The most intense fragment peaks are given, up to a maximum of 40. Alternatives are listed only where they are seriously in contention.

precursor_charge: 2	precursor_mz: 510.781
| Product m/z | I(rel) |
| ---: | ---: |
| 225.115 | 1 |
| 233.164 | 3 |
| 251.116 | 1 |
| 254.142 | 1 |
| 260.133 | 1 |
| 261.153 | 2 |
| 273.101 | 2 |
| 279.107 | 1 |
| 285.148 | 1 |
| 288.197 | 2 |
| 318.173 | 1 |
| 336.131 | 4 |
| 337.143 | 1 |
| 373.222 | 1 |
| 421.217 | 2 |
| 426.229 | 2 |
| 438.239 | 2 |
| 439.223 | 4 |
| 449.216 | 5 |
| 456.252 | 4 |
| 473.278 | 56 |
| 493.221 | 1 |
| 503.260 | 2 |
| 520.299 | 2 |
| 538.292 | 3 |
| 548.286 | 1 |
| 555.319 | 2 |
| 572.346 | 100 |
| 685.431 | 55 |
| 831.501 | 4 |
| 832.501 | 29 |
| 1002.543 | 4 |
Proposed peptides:
#1 GMFLVGQLR (prob. 99%)
Formula: C46H77N13O11S
Calculated monoisotopic mass: 1019.5586 Da
Share of listed intensity explained: 86%
Cleavages seen: 5 of 8
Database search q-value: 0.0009
Measured neutral mass: 1019.547 Da
Order taken from the database: G1-M2, G6-Q7, L8-R9
Explained peaks: 288.20 = y2; 336.13 = b3; 449.22 = b4; 456.25 = y4-17; 473.28 = y4; 548.29 = b5; 555.32 = y5-17; 572.35 = y5; 685.43 = y6; 832.50 = y7

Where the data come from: Digestion protease: trypsin.